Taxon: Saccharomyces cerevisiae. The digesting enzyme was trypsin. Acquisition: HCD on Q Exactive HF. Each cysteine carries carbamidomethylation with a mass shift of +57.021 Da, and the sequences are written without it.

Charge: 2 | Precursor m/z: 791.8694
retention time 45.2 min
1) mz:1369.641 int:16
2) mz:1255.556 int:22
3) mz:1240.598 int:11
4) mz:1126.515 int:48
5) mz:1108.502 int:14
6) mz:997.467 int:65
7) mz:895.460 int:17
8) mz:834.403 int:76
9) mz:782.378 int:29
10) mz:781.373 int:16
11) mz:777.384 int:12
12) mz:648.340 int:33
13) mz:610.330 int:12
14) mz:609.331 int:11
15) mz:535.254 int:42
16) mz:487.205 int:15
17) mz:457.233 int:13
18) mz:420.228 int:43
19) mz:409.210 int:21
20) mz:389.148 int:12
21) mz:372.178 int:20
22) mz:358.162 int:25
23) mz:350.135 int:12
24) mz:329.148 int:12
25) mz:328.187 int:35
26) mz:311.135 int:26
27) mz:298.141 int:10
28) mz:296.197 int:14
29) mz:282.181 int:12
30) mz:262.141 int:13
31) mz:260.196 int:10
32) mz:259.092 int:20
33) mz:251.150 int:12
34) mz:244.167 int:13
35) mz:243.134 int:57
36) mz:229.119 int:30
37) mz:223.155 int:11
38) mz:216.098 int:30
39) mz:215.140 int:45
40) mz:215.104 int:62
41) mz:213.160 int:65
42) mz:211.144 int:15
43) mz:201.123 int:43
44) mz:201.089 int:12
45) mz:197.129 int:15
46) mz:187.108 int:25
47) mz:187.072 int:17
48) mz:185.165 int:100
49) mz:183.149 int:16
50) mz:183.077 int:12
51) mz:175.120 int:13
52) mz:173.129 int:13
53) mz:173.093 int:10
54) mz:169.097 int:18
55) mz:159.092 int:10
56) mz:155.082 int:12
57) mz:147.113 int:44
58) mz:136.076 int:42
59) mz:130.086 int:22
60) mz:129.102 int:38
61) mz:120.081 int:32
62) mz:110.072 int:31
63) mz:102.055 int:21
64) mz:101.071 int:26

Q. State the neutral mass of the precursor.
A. Take the m/z, subtract 1.00728, multiply what remains by 2, and you get 1581.724 Da.

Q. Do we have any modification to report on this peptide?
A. No modification to report.

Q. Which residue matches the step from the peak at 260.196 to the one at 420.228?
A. The gap equals 160.032 and corresponds to cysteine (C) with carbamidomethylation, which has a residue mass of 160.031.

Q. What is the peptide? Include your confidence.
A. VDLEEYGEIDCIK, probability 99%

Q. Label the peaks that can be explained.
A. 102.055: Imm-E | 129.102: y1-H2O | 130.086: y1-NH3 | 136.076: Imm-Y | 147.113: y1 | 187.108: a2 | 215.104: b2 | 260.196: y2 | 328.187: b3 | 350.135: EYG internal | 358.162: DLE internal | 372.178: LEE internal | 389.148: IDC internal | 420.228: y3 | 457.233: b4 | 487.205: DLEE internal | 535.254: y4 | 648.340: y5 | 777.384: y6 | 834.403: y7 | 997.467: y8 | 1108.502: y9-H2O | 1126.515: y9 | 1255.556: y10

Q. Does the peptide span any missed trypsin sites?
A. Missed sites: 0.

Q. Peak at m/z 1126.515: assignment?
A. The peak at m/z 1126.515 is the ion y9, which here means the last 9 residues (EYGEIDCIK), charge 1+.

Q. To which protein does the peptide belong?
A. RNA-binding protein MRN1 (MRN1, Q08925), residues 315 to 327.

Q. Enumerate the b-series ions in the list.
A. b2, b3 and b4.